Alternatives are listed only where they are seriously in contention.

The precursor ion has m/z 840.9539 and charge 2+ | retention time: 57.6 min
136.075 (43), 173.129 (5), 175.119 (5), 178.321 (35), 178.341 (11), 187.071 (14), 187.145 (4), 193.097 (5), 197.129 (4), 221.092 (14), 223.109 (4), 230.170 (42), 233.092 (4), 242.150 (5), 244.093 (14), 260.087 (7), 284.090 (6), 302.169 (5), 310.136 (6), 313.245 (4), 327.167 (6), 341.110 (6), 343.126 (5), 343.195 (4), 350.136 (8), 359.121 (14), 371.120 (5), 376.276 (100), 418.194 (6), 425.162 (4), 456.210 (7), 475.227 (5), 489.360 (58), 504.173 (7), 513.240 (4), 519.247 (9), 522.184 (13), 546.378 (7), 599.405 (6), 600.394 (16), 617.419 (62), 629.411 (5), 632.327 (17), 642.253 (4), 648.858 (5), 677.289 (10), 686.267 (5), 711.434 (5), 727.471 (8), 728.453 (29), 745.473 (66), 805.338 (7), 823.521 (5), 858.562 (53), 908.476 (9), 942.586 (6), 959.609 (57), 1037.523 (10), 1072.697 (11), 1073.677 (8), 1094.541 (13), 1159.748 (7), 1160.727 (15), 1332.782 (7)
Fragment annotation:
y(1) 376.276
y(2) 489.360
y(3) 617.419
y(4) 745.473
y(5) 858.562
y(6) 959.609
y(7) 1072.697
b(2) 221.092
b(3) 350.136
b(5) 522.184
y(3)-H2O 599.405
y(3)-NH3 600.394
y(4)-H2O 727.471
y(4)-NH3 728.453
y(6)-NH3 942.586
b(5)-H2O 504.173
b(8)-H2O 805.338
a(2) 193.097
internal-GE 187.071
internal-LQ 242.150
internal-GEG 244.093
internal-GDS 260.087
internal-SLT 302.169
internal-TLQ 343.195
internal-GEGD 359.121
immonium Y 136.075
intact tag 230.170
Assignment: YGEGDSLTLQQLK[+229.1629] [99%]
Calculated mass: 1679.8933 Da | Error: -0.0 ppm | Matched intensity: 71% | Backbone bonds with an ion: 10 of 12 | Protein match: Metal cation symporter ZIP14 (SLC39A14, Q15043) | Measured neutral mass: 1679.893 Da | Order not fixed by the main ion series: Y1-G2, G4-D5

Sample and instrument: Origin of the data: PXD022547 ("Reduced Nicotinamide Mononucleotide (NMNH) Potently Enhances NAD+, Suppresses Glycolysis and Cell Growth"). Taxonomy: Homo sapiens. Sample details: material: cultured cells. Proteins were digested with trypsin. The peptide ions were fragmented by HCD; the mass spectrometer was Orbitrap Fusion Lumos.